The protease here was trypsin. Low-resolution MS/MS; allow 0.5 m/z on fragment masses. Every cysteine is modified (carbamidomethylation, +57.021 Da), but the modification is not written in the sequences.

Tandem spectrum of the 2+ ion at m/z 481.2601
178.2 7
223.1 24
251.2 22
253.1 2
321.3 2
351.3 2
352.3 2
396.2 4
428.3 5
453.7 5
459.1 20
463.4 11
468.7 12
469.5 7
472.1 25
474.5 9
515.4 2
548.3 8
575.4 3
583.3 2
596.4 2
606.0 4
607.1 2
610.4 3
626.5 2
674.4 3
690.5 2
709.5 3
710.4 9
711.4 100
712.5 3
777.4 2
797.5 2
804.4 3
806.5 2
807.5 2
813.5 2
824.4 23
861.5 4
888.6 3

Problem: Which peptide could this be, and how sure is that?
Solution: HIYSIYR(+10) 99%

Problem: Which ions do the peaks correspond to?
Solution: 548.3 (y4); 711.4 (y5 +Y); 824.4 (y6 +I); 251.2 (b2 +HI); 777.4 (b6); 806.5 (y6-H2O); 396.2 (b3-H2O); 223.1 (a2); 472.1 (parent-H2O 2+); 712.5 (y5 isotope)